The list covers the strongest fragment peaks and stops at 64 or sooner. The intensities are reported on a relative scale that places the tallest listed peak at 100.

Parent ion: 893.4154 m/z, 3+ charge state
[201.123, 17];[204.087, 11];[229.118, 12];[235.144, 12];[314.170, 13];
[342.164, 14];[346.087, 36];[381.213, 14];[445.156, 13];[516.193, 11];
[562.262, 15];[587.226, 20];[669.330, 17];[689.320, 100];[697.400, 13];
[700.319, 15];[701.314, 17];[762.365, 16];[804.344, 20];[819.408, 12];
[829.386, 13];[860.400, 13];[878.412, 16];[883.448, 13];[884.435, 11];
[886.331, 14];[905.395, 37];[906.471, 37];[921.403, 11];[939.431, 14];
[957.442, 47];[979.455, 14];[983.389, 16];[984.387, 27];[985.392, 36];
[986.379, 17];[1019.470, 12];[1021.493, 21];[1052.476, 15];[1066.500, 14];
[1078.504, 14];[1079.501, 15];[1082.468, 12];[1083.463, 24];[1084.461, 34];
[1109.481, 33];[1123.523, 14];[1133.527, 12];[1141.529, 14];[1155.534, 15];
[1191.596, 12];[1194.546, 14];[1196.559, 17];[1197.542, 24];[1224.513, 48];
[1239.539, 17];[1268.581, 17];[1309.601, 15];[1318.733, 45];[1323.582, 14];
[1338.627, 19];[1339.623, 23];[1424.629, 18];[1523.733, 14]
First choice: VGETFHASQPSITVDGFTDPSNSER
Est. probability: 90%
Mods: none | Formula: C114H172N32O43 | Calculated mass: 2677.2256 Da | Precursor error: -0.5 ppm | Explained intensity: 37% | Bond coverage: 10 of 24 | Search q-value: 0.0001 | Order not fixed by the main ion series: V1-S8, P10-S11, G16-F17, P20-R25
Ions assigned:
689.320: y6
804.344: y7
905.395: y8
1109.481: y10
1224.513: y11
1323.582: y12
1424.629: y13
829.386: b8
957.442: b9
1141.529: b11
939.431: b9-H2O
1123.523: b11-H2O
562.262: b11-H2O^2
1338.627: b13-NH3
669.330: b13-H2O^2
878.412: b17-H2O^2
1078.504: b21-H2O^2
1339.623: precursor^2

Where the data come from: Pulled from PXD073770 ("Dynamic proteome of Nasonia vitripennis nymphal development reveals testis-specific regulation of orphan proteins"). Derived from Nasonia vitripennis. Proteomic profiling of heads, legs and testes of Nasonia vitripennis males across four successive pupal stages (white, red-eyed white, bicolor, black nymph), with a focus on testis differentiation. Each tissue and stage was sampled as three independent pools of 64 wasps. Protease: trypsin. Acquisition was done on Q Exactive HF.